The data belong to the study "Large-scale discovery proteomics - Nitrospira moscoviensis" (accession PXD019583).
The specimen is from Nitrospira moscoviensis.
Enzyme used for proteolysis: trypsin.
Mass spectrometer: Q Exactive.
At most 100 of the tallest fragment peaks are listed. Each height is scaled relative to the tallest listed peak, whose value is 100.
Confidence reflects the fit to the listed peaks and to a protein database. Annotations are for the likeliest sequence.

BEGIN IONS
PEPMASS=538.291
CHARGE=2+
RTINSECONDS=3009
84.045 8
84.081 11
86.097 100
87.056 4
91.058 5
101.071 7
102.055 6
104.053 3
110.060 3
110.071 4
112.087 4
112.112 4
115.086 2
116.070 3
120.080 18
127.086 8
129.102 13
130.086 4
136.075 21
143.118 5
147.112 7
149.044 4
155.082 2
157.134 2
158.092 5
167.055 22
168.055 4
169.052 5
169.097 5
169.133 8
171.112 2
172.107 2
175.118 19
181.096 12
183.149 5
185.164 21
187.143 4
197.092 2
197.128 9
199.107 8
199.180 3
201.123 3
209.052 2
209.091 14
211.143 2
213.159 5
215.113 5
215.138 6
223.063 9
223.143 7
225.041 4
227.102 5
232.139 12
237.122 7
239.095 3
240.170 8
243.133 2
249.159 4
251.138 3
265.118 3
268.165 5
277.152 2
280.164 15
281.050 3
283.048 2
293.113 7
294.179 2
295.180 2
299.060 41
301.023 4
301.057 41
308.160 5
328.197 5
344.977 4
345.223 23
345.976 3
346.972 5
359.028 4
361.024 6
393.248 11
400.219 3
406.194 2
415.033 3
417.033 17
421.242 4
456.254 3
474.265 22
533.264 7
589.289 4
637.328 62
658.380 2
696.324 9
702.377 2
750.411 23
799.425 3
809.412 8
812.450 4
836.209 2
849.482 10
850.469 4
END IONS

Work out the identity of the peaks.
- 175.118: y1+ +R
- 232.139: y2+ +G
- 345.223: y3+ +I
- 474.265: y4+ +E
- 637.328: y5+ +Y
- 750.411: y6+ +I
- 849.482: y7+ +V
- 227.102: b2+ +EP
- 158.092: y1-NH3+
- 215.113: y2-NH3+
- 328.197: y3-NH3+
- 456.254: y4-H2O+
- 209.091: b2-H2O+
- 308.160: b3-H2O+
- 421.242: b4-H2O+
- 102.055: a1+
- 199.107: a2+
- 143.118: int. IG-CO
- 169.133: int. PV-CO
- 171.112: int. IG
- 185.164: int. VI-CO
- 197.128: int. PV
- 213.159: int. VI
- 215.138: int. EI-CO
- 243.133: int. EI
- 249.159: int. IY-CO
- 265.118: int. YE-CO
- 277.152: int. IY
- 293.113: int. YE
- 406.194: int. IYE
- 84.045: imm E-H2O
- 86.097: imm L/I
- 112.087: imm R-NH3
- 136.075: imm Y

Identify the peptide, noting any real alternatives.
EPVIYEIGR
Reliability: very strong

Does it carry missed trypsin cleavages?
Missed cleavages: none.

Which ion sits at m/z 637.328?
The annotation at m/z 637.328 is y5+, which stands for the last 5 residues (YEIGR), charge 1+.

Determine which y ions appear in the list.
y1, y2, y3, y4, y5, y6 and y7.